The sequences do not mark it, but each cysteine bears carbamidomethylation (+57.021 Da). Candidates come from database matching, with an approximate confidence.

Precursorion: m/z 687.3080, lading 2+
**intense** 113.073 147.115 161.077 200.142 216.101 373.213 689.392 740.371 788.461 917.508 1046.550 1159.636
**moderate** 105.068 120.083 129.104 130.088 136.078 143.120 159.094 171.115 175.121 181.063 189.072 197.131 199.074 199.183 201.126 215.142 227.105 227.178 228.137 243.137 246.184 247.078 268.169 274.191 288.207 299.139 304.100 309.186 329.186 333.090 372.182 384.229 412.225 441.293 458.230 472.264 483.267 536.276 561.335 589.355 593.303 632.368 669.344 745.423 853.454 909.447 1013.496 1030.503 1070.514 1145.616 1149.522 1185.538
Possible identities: {"GMDGCLFGYPEK": "high, 99%"}
PTMs: only the fixed ones | Chemical formula: C60H88N14O19S2 | Theoretical neutral mass: 1372.5792 Da | Precursor mass error: +16.2 ppm | Share of listed intensity explained: 32% | Cleavages seen: 9 of 11 | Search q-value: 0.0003 | Taxon: Carnobacterium divergens | Measured neutral mass: 1372.601 Da | Order taken from the database: G1-M2, P10-E11
Matched peaks: {"373.21": "y3", "161.08": "a2", "147.12": "y1", "740.37": "y6", "593.30": "y5", "189.07": "b2", "129.10": "y1-H2O", "120.08": "Imm-F", "1185.54": "y10", "853.45": "y7", "136.08": "Imm-Y", "1070.51": "y9", "130.09": "y1-NH3", "304.10": "b3", "333.09": "internal-DGC", "536.28": "y4", "1013.50": "y8"}

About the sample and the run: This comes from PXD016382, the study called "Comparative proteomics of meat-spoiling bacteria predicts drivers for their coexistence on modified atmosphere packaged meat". Sample conditions: material: bacterial cells; medium: meat simulation medium; time: exponential growth phase. The protease used was trypsin. MS instrument: Q Exactive HF-X | fragmentation: HCD.